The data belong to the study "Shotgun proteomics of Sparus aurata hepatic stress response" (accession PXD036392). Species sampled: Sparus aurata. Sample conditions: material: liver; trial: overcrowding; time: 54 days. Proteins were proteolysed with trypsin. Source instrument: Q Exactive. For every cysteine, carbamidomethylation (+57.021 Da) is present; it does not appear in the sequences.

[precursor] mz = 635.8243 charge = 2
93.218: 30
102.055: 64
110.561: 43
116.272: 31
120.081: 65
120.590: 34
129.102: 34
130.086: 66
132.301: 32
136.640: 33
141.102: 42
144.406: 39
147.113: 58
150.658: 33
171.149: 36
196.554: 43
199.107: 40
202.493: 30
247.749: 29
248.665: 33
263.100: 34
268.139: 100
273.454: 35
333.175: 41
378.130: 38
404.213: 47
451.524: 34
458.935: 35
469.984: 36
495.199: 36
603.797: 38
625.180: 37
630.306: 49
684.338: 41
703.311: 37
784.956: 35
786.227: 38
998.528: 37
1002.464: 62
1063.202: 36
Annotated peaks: 147.113 is y1 | 333.175 is y3 | 404.213 is y4 | 630.306 is y6 | 268.139 is b2 | 129.102 is y1-H2O | 130.086 is y1-NH3 | 102.055 is imm E
Peptide candidates:
1) (pyro)-QRPLYPEAGEK: 99%
Modified residues: cyclisation to pyroglutamate on the N-terminus
Formula: C57H87N15O18
Error: -1.0 ppm
Share of listed intensity explained: 28%
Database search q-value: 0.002
Protein: Cell division control protein 42 homolog (cdc42l, A0A671YAL5)
Protein positions: 134-144
Taxon: Sparus aurata
Precursor neutral mass: 1269.634 Da
Residues the ladder does not order: Q1-R2, P3-Y5, P6-E7, G9-E10